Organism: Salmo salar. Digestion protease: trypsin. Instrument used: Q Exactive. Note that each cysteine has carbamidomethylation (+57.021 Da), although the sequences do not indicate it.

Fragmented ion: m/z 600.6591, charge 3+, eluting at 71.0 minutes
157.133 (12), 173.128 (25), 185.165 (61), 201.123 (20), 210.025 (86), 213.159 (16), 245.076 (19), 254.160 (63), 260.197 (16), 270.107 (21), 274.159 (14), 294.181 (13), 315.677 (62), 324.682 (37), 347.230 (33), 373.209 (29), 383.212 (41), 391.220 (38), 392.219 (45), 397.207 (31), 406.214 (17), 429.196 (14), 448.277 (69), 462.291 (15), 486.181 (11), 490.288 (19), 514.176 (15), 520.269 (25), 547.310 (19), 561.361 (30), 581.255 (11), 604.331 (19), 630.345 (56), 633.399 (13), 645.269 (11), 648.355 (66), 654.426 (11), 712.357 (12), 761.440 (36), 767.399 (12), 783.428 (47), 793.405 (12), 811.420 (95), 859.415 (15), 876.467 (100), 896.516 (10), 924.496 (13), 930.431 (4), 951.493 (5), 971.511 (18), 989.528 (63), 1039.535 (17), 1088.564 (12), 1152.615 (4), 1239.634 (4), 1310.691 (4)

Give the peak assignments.
y2	260.197
y3	347.230
y4	448.277
y5	561.361
y7	761.440
y8	876.467
y10	1152.615
y12	1310.691
b2	254.160
b3	391.220
b4	490.288
b5	547.310
b5++	274.159
b6	648.355
b6++	324.682
b7	811.420
b7++	406.214
b8	924.496
b9	1039.535
b9++	520.269
b3-H2O	373.209
b6-H2O	630.345
b6-H2O++	315.677
b7-H2O	793.405
b7-H2O++	397.207
a4	462.291
a7	783.428
internal-SI-CO	173.128
internal-SI	201.123
internal-DE	245.076
internal-LDEA	429.196

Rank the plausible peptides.
* RPHVGTYLDEAITSIK (prob. 0.99)

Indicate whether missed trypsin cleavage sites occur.
Count: 0.

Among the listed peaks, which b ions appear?
b2, b3, b4, b5, b6, b7, b8 and b9.